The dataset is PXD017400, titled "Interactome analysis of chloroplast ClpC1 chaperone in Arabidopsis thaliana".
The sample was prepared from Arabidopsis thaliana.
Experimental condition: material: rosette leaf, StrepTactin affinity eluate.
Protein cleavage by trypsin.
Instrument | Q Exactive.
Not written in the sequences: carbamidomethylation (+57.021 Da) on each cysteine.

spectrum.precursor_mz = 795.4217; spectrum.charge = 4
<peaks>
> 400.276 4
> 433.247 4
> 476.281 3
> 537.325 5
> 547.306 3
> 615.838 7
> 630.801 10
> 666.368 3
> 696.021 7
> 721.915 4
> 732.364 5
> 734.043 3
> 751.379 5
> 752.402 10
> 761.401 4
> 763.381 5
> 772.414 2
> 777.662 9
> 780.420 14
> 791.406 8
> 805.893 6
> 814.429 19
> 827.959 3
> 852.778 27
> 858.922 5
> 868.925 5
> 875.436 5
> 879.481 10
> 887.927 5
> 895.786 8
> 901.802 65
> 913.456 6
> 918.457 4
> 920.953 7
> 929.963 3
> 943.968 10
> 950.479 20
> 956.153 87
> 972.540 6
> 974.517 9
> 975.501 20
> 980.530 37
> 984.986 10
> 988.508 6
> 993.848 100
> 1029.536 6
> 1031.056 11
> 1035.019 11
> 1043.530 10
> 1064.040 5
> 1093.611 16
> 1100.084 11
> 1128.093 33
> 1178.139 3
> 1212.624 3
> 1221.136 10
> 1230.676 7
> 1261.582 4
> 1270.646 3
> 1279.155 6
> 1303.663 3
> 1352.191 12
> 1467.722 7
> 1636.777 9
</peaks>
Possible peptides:
1) AKLYFDSVGHYSRPDVLHLTVNEHPRK (confidence 0.99)
PTMs: none
Theoretical neutral mass: 3177.6472 Da
Precursor mass error: +3.3 ppm
Observed mass: 3177.658 Da
Ion assignments:
<peaks>
> 400.276 4 ?
> 433.247 4 ?
> 476.281 3 b4
> 537.325 5 y4
> 547.306 3 y9^2
> 615.838 7 y10^2
> 630.801 10 ?
> 666.368 3 y5
> 696.021 7 b18^3
> 721.915 4 y12^2
> 732.364 5 ?
> 734.043 3 ?
> 751.379 5 ?
> 752.402 10 y19^3
> 761.401 4 ?
> 763.381 5 y6-NH3
> 772.414 2 ?
> 777.662 9 y26^4
> 780.420 14 y6
> 791.406 8 ?
> 805.893 6 ?
> 814.429 19 y21^3
> 827.959 3 y14^2
> 852.778 27 y22^3
> 858.922 5 ?
> 868.925 5 b15^2
> 875.436 5 ?
> 879.481 10 y7
> 887.927 5 ?
> 895.786 8 ?
> 901.802 65 y23^3
> 913.456 6 ?
> 918.457 4 b16^2
> 920.953 7 ?
> 929.963 3 ?
> 943.968 10 ?
> 950.479 20 ?
> 956.153 87 y24^3
> 972.540 6 ?
> 974.517 9 ?
> 975.501 20 ?
> 980.530 37 y8
> 984.986 10 ?
> 988.508 6 ?
> 993.848 100 y25^3
> 1029.536 6 ?
> 1031.056 11 y17^2
> 1035.019 11 b18-NH3^2
> 1043.530 10 b18^2
> 1064.040 5 ?
> 1093.611 16 y9
> 1100.084 11 b19^2
> 1128.093 33 y19^2
> 1178.139 3 ?
> 1212.624 3 y21-NH3^2
> 1221.136 10 y21^2
> 1230.676 7 y10
> 1261.582 4 ?
> 1270.646 3 ?
> 1279.155 6 ?
> 1303.663 3 ?
> 1352.191 12 y23^2
> 1467.722 7 ?
> 1636.777 9 ?
</peaks>